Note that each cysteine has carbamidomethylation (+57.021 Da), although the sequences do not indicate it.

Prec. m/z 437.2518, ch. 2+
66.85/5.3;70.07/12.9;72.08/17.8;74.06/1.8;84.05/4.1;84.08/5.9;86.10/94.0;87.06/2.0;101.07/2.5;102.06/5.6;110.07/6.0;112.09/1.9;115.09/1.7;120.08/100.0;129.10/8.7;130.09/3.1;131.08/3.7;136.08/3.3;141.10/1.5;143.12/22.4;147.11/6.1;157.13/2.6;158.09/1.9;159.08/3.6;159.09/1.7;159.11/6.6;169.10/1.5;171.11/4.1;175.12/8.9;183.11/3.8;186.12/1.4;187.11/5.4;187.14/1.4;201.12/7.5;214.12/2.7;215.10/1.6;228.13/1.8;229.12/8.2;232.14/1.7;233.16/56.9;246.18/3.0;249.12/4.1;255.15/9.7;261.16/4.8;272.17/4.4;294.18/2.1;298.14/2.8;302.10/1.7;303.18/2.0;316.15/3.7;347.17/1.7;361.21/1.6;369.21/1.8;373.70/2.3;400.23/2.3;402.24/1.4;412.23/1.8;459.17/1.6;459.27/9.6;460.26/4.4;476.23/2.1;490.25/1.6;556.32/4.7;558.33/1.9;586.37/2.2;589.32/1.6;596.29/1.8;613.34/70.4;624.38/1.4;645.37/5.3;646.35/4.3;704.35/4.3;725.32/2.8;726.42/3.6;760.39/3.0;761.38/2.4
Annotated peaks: 175.12 y1+, 272.17 y2+, 400.23 y3+, 556.32 y5+, 613.34 y6+, 726.42 y7+, 261.16 b2+, 158.09 y1-NH3+, 255.15 y2-NH3+, 233.16 a2+, 143.12 internal-IG-CO, 171.11 internal-IG, 214.12 internal-GGV, 228.13 internal-VQ, 70.07 imm(P), 72.08 imm(V), 84.05 imm(Q-NH3), 86.10 imm(L/I), 101.07 imm(Q), 112.09 imm(R-NH3), 120.08 imm(F)
First choice: FIGGVQPR (confident)
PTMs: none
Elemental formula: C40H64N12O10
Share of listed intensity explained: 70%
Bonds covered: 6 of 7
Precursor neutral mass: 872.489 Da
Order not fixed by the main ion series: G4-V5

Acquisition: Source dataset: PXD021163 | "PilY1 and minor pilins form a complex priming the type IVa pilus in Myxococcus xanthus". Sample origin: Myxococcus xanthus DK 1622. Sample conditions: strain: DK1622 derivative. For digestion, trypsin was used. Instrument | Q Exactive.